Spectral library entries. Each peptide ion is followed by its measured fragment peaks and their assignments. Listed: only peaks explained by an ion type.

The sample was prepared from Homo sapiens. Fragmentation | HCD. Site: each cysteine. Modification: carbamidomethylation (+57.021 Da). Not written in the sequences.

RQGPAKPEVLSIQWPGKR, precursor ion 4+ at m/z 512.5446
productMz:971.536; intensity:7; label:y8
productMz:771.426; intensity:13; label:y6
productMz:754.396; intensity:7; label:y6-NH3
productMz:705.401; intensity:7; label:y12^2+
productMz:702.904; intensity:9; label:b13^2+
productMz:643.369; intensity:29; label:y5
productMz:638.374; intensity:35; label:b6
productMz:629.868; intensity:9; label:b12-H2O^2+
productMz:582.329; intensity:24; label:b11^2+
productMz:573.329; intensity:13; label:b11-H2O^2+
productMz:538.815; intensity:10; label:b10^2+
productMz:510.281; intensity:25; label:b5
productMz:508.543; intensity:9; label:precursor-NH3^4+ M+1
productMz:508.288; intensity:9; label:precursor-NH3^4+
productMz:482.279; intensity:17; label:b9^2+
productMz:470.600; intensity:8; label:y12^3+
productMz:457.288; intensity:100; label:y4
productMz:440.261; intensity:10; label:y4-NH3
productMz:439.252; intensity:8; label:PEVL internal
productMz:360.233; intensity:12; label:y3
productMz:326.169; intensity:19; label:PEV internal
productMz:229.149; intensity:20; label:y4^2+
productMz:227.102; intensity:16; label:PE internal
productMz:201.123; intensity:8; label:LS internal
productMz:175.119; intensity:16; label:y1
productMz:159.092; intensity:51; label:W immonium
P(correct): 99%

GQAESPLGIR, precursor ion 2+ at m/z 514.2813
productMz:842.479; intensity:100; label:y8
productMz:771.438; intensity:41; label:y7
productMz:753.430; intensity:6; label:y7-H2O
productMz:642.396; intensity:59; label:y6
productMz:555.363; intensity:41; label:y5
productMz:345.225; intensity:10; label:y3
productMz:257.125; intensity:15; label:b3
productMz:186.088; intensity:58; label:b2
productMz:185.093; intensity:6; label:SP internal
productMz:175.120; intensity:16; label:y1
productMz:171.113; intensity:9; label:LG internal
productMz:169.061; intensity:29; label:b2-NH3
productMz:143.118; intensity:9; label:LG-CO internal
P(correct): 99%

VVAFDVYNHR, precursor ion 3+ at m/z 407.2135
productMz:950.451; intensity:7; label:y7
productMz:803.383; intensity:64; label:y6
productMz:786.360; intensity:8; label:y6-NH3
productMz:688.356; intensity:49; label:y5
productMz:671.328; intensity:5; label:y5-NH3
productMz:589.287; intensity:76; label:y4
productMz:572.261; intensity:10; label:y4-NH3
productMz:475.732; intensity:5; label:y7^2+
productMz:426.223; intensity:28; label:y3
productMz:409.196; intensity:9; label:y3-NH3
productMz:402.195; intensity:5; label:y6^2+
productMz:344.681; intensity:6; label:y5^2+
productMz:334.141; intensity:34; label:AFD internal
productMz:312.179; intensity:15; label:y2
productMz:295.149; intensity:7; label:y4^2+
productMz:263.104; intensity:24; label:FD internal
productMz:252.111; intensity:5; label:NH internal
productMz:235.110; intensity:7; label:FD-CO internal
productMz:219.114; intensity:19; label:AF internal
productMz:199.145; intensity:19; label:b2
productMz:191.119; intensity:61; label:AF-CO internal
productMz:175.120; intensity:44; label:y1
productMz:171.150; intensity:78; label:a2
productMz:171.114; intensity:6; label:VA internal
productMz:158.093; intensity:7; label:y1-NH3
productMz:143.119; intensity:7; label:VA-CO internal
productMz:136.077; intensity:10; label:Y immonium
productMz:120.082; intensity:100; label:F immonium
productMz:110.072; intensity:17; label:H immonium
P(correct): 99%

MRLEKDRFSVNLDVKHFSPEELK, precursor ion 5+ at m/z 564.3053
productMz:986.499; intensity:23; label:y8
productMz:849.441; intensity:23; label:y7
productMz:803.423; intensity:54; label:b13^2+ M+1
productMz:802.919; intensity:46; label:b13^2+
productMz:735.058; intensity:15; label:b18^3+
productMz:721.394; intensity:16; label:y12^2+
productMz:702.371; intensity:23; label:y6
productMz:688.863; intensity:100; label:b11^2+
productMz:664.850; intensity:30; label:y11^2+
productMz:631.842; intensity:27; label:b10^2+
productMz:615.339; intensity:78; label:y5
productMz:573.301; intensity:18; label:b9-H2O^2+
productMz:530.280; intensity:17; label:b4
productMz:493.754; intensity:24; label:y8^2+
productMz:459.578; intensity:18; label:b11^3+
productMz:356.147; intensity:25; label:PEE internal
productMz:308.173; intensity:35; label:y5^2+
productMz:260.198; intensity:38; label:y2
productMz:147.114; intensity:22; label:y1
productMz:130.087; intensity:15; label:y1-NH3
productMz:129.103; intensity:45; label:y1-H2O
productMz:120.082; intensity:56; label:F immonium
productMz:110.072; intensity:24; label:H immonium
P(correct): 99%

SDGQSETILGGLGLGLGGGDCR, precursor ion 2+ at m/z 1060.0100
productMz:1515.787; intensity:17; label:y16
productMz:1414.733; intensity:20; label:y15
productMz:1301.661; intensity:67; label:y14
productMz:1188.574; intensity:100; label:y13
productMz:1131.566; intensity:27; label:y12
productMz:961.456; intensity:55; label:y10
productMz:904.432; intensity:7; label:y9
productMz:800.348; intensity:9; label:b8-H2O
productMz:791.346; intensity:42; label:y8
productMz:734.332; intensity:8; label:y7
productMz:687.263; intensity:7; label:b7-H2O
productMz:621.237; intensity:32; label:y6
productMz:335.150; intensity:53; label:y2
productMz:228.135; intensity:6; label:LGG internal
productMz:217.081; intensity:7; label:SE internal
productMz:175.119; intensity:23; label:y1
P(correct): 99%